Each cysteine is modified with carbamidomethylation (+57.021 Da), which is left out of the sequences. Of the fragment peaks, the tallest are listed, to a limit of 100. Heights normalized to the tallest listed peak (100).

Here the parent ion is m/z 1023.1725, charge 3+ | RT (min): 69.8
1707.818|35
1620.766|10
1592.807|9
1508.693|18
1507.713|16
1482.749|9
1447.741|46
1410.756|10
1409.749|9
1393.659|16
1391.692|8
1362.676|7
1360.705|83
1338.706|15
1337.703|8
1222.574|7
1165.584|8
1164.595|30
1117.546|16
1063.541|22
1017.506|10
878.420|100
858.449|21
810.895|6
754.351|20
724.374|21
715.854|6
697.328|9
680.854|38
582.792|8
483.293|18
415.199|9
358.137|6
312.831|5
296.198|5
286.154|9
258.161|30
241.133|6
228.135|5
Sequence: WVEPTRGQYFENISPVTGKPFCEVAR [0.90]
Mods: only the fixed ones
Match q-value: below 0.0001
Species: Myxococcus xanthus
Neutral mass: 3066.496 Da
Annotation: int(NI) at 228.14 | a2+ at 258.16 | b2+ at 286.15 | b3+ at 415.20 | int(PVTGK) at 483.29 | y10++ at 582.79 | y12++ at 680.85 | b11++ at 697.33 | y13-NH3++ at 715.85 | y13++ at 724.37 | b12++ at 754.35 | b13++ at 810.90 | y7+ at 878.42 | precursor-NH3+++ at 1017.51 | y9+ at 1063.54 | b9+ at 1117.55 | y10+ at 1164.60 | y12+ at 1360.71 | y24++ at 1391.69 | b11+ at 1393.66 | y13+ at 1447.74 | b12+ at 1507.71 | b13+ at 1620.77 | b14+ at 1707.82

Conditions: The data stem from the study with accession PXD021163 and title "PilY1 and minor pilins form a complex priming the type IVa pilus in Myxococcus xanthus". Source species: Myxococcus xanthus DK 1622. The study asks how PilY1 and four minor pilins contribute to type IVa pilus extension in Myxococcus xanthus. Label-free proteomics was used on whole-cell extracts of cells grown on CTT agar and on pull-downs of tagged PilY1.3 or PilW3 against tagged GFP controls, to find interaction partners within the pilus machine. Sample conditions: strain: DK1622 derivative. Proteolytic enzyme: trypsin. MS/MS acquired on Q Exactive.